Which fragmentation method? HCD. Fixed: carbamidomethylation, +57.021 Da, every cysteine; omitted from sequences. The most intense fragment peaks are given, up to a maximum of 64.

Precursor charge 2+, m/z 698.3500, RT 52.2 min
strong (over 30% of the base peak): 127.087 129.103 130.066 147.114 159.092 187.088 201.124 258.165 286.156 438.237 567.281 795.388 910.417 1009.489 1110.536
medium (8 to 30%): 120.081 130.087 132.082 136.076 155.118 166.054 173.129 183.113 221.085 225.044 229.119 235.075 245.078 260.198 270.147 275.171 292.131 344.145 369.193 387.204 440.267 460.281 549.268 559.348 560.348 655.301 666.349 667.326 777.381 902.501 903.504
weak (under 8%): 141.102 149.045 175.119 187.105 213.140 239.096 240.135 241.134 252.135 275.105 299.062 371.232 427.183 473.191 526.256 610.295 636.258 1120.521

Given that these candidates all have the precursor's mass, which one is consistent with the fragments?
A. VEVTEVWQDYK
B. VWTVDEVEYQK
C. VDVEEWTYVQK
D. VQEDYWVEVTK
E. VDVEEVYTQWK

B fits best. A count of matched b and y ions gives 2 for A, 11 for B, 2 for C, 1 for D and 1 for E.

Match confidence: probable, 90%
Labelled peaks:
1110.536: y9
286.156: b2
910.417: y7
438.237: y3
201.124: int. TV
159.092: W immonium
129.103: y1-H2O
1009.489: y8
795.388: y6
567.281: y4
147.114: y1
369.193: b3-H2O
666.349: y5
130.087: y1-NH3
136.076: Y immonium
292.131: int. YQ
173.129: int. TV-CO
344.145: int. VDE
183.113: int. TV-H2O
387.204: b3
245.078: int. DE
229.119: int. EV
549.268: y4-H2O
275.171: y2
777.381: y6-H2O
473.191: int. DEVE